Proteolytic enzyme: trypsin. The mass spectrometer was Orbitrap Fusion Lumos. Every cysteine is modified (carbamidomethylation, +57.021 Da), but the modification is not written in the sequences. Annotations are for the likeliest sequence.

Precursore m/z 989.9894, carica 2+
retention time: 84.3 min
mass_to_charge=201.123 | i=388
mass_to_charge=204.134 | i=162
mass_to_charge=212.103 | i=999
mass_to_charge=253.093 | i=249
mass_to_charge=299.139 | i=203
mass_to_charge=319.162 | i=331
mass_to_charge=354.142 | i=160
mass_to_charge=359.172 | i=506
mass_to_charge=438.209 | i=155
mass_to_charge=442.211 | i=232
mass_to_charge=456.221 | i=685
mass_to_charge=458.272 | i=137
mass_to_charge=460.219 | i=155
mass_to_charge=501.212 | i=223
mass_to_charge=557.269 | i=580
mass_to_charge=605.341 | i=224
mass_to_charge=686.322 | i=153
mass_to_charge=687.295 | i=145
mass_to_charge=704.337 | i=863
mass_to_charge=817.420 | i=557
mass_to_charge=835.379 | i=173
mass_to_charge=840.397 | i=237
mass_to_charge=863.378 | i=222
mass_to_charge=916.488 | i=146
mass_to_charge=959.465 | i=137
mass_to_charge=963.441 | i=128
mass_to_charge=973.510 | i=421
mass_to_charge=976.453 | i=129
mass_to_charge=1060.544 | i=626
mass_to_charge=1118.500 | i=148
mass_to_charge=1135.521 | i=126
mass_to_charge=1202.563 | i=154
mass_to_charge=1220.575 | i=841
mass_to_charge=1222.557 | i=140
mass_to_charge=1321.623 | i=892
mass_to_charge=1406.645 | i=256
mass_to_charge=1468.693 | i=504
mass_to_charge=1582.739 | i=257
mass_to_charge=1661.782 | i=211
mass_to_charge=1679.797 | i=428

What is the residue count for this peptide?
Number of residues: 18.

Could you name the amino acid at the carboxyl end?
K, lysine.

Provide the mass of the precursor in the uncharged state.
From (m/z − 1.00728) × 2 we get 1977.964 Da.

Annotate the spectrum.
y2 at 204.134 | y3 at 319.162 | y4 at 456.221 | y5 at 557.269 | y6 at 704.337 | y7 at 817.420 | y8 at 916.488 | y9 at 973.510 | y10 at 1060.544 | y11 at 1220.575 | y12 at 1321.623 | y13 at 1468.693 | y14 at 1582.739 | y15 at 1679.797 | y15++ at 840.397 | b2 at 201.123 | y4-H2O at 438.209 | y6-H2O at 686.322 | y11-H2O at 1202.563 | y15-H2O at 1661.782 | internal PN at 212.103 | internal HD at 253.093 | internal THD at 354.142 | internal PNF at 359.172 | internal PNFT at 460.219 | internal FTHD at 501.212

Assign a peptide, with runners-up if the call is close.
ISVPNFTCSGVIFTHDGK
How sure: firm

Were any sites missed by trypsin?
No.

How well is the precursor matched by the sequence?
Calc. m/z 989.9882, error +1.2 ppm.

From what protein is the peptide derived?
Cilia- and flagella-associated protein 52 (g.14670, A0A1B6GZ07, Cuerna arida), residues 410 to 427.